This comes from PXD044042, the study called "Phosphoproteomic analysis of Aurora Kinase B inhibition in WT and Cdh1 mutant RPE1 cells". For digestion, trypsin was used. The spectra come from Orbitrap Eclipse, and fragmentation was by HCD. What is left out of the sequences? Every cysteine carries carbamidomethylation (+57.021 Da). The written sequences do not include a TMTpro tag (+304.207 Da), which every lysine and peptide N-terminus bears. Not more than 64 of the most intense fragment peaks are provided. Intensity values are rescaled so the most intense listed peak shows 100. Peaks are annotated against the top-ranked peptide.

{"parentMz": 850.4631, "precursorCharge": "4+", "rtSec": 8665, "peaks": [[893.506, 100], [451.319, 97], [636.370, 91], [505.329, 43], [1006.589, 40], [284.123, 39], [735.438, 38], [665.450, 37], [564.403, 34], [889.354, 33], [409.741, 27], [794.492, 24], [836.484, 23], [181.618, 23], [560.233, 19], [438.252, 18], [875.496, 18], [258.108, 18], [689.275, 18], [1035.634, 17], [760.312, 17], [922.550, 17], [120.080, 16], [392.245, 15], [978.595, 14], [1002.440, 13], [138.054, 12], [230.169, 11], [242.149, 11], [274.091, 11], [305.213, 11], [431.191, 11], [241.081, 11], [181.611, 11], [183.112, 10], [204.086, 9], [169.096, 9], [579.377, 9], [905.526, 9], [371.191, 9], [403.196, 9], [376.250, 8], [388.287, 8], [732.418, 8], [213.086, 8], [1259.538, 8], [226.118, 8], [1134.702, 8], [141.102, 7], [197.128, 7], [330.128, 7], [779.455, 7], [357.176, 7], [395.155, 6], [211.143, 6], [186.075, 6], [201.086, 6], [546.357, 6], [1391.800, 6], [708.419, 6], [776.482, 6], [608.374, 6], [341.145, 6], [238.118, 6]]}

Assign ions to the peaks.
451.319,y1
564.403,y2
665.450,y3
794.492,y4
922.550,y5
1035.634,y6
1134.702,y7
1391.800,y9
392.245,b1
505.329,b2
636.370,b3
735.438,b4
836.484,b5
893.506,b6
1006.589,b7
776.482,y4-H2O
905.526,y5-NH3
875.496,b6-H2O
608.374,a3
978.595,a7
141.102,internal PA-CO
169.096,internal PA
201.086,internal EA
211.143,internal IP
242.149,internal IQ
258.108,internal QE
284.123,internal PAD
330.128,internal EEA
357.176,internal QEV
371.191,internal EIQ
431.191,internal PADF
560.233,internal PADFE
689.275,internal PADFEE
120.080,imm(F)
305.213,cleaved tag

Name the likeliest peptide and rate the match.
SLMVTGIPADFEEAEIQEVLQETLK
Estimated confidence: very strong
Other contenders: n/a

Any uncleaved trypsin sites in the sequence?
No, none.

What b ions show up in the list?
b1, b2, b3, b4, b5, b6 and b7.